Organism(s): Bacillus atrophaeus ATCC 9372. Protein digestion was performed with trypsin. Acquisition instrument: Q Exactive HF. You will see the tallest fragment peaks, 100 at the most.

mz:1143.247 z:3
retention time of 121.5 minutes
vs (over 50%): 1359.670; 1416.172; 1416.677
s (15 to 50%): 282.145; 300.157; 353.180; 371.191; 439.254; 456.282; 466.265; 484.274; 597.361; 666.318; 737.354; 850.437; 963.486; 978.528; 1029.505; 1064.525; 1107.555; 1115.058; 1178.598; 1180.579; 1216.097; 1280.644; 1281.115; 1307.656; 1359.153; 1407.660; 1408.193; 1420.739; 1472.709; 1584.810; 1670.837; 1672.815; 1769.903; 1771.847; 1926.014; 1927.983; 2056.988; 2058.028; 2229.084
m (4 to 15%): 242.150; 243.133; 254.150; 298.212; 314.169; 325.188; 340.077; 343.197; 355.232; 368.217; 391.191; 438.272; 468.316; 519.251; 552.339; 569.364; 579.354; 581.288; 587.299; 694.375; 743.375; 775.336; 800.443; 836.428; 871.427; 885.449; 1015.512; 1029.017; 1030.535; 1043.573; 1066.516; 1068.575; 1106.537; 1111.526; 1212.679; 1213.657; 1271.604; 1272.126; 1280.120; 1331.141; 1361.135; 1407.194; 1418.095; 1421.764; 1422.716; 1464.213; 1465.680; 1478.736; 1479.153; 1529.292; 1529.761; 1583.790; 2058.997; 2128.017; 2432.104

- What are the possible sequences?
  EGLALINGTQAMTAMGVVSYIEAEKLAFQSER
Reliability: high

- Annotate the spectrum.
  391.191 (y3), 519.251 (y4), 666.318 (y5), 737.354 (y6), 850.437 (y7), 978.528 (y8), 1107.555 (y9), 1178.598 (y10), 1307.656 (y11), 1420.739 (y12), 1583.790 (y13), 1670.837 (y14), 1769.903 (y15), 885.449 (y15++), 1926.014 (y17), 963.486 (y17++), 2056.988 (y18), 1029.017 (y18++), 1064.525 (y19++), 2229.084 (y20), 1115.058 (y20++), 1180.579 (y21++), 1216.097 (y22++), 1280.120 (y23++), 1359.153 (y25++), 1416.172 (y26++), 1472.709 (y27++), 1529.292 (y28++), 300.157 (b3), 371.191 (b4), 484.274 (b5), 597.361 (b6), 1068.575 (b11), 581.288 (y10-NH3++), 1106.537 (y20-NH3++), 1271.604 (y23-NH3++), 1407.194 (y26-H2O++), 1407.660 (y26-NH3++), 1464.213 (y27-NH3++), 282.145 (b3-H2O), 353.180 (b4-H2O), 466.265 (b5-H2O), 579.354 (b6-H2O), 694.375 (b7-NH3), 1280.644 (b25-H2O++), 1281.115 (b25-NH3++), 343.197 (a4), 456.282 (a5), 569.364 (a6), 242.150 (int. GLA), 243.133 (int. IE), 298.212 (int. LAL), 314.169 (int. IEA), 355.232 (int. GLAL), 1416.677 (y26++ isotope)

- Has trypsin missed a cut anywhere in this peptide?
  1: after K25.